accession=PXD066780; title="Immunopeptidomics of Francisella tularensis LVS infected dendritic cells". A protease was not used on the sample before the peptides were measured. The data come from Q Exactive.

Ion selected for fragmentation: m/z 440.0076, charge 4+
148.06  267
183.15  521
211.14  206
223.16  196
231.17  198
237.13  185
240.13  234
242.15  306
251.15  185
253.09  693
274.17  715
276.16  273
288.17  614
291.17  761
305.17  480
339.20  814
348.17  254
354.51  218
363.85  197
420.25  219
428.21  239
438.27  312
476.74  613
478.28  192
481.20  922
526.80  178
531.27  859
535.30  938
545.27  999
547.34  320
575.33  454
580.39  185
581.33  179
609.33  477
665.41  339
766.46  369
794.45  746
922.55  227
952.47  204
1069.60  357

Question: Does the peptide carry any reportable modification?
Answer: Negative.

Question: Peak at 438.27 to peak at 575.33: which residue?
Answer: The interval measures 137.06 and matches histidine (H), residue mass 137.06.

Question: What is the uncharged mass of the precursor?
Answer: The m/z less the proton mass (1.00728), all multiplied by 4, is 1756.001 Da.

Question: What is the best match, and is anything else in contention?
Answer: PLQVHLPLRQIGEKE (99%)

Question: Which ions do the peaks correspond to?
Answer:
y1	148.06
a2	183.15
b2	211.14
y2	276.16
b5++	288.17
b3	339.20
b4	438.27
LQVH internal	478.28
y9++	535.30
a5	547.34
b5	575.33
PLRQIG internal	665.41
y9	1069.60

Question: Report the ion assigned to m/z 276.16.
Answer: The peak at m/z 276.16 comes from y2, that is, the last 2 residues (KE), charge 1+.

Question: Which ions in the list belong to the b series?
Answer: b2, b3, b4 and b5.

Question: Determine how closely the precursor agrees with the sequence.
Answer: That is an error of +1.0 ppm, since the calculated m/z is 440.0072.